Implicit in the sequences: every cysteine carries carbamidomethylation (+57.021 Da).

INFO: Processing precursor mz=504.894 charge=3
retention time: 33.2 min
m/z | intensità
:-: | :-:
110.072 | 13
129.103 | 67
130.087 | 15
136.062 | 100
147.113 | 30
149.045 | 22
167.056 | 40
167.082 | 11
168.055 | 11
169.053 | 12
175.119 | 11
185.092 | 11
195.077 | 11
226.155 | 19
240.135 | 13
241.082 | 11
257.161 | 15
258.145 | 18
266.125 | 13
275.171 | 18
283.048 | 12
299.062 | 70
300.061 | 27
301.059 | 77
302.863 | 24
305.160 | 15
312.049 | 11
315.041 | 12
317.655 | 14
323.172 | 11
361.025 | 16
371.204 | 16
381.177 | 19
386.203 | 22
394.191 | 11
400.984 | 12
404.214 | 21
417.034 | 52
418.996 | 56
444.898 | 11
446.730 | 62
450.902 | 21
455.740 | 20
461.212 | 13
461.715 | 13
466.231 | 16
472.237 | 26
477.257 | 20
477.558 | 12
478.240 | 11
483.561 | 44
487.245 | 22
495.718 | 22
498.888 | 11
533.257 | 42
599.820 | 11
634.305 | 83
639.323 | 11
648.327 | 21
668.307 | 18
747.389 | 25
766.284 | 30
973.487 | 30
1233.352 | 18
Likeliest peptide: M[Oxidation]S[Phospho]PKPELTEEQK [0.99]
Monoisotopic mass: 1511.6579 Da; Matched intensity: 37%; Source protein: Centrin-2 (CETN2, P41208); Species: Homo sapiens; Measured neutral mass: 1511.660 Da; Order taken from the database: M1-S2, P3-K4, P5-E6
Explained peaks: y1 +K at 147.113; y2 +Q at 275.171; y3 +E at 404.214; y4 +E at 533.257; y5 +T at 634.305; y5^2 at 317.655; y6 +L at 747.389; y8 +PE at 973.487; y8^2 at 487.245; y10^2 +PK at 599.820; b2 +M[Oxidation]S[Phospho] at 315.041; b6 at 766.284; y1-H2O at 129.103; y1-NH3 at 130.087; y2-H2O at 257.161; y2-NH3 at 258.145; y3-H2O at 386.203; y8-H2O^2 at 478.240; b6-H3PO4 at 668.307; parent-H3PO4^3 at 472.237; parent-CH4SO^3 at 483.561; parent-H2O^3 at 498.888

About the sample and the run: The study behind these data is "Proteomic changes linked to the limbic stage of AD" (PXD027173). Sample organism: Homo sapiens. Conditions of this sample: material: brain tissue, entorhinal cortex; clinical group: Alzheimer's disease (Braak stage III-IV); extract: Fe(III)-IMAC phosphopeptide enrichment. Protease for the digest: trypsin. The peptide ions were fragmented by HCD; the mass spectrometer was Q Exactive HF.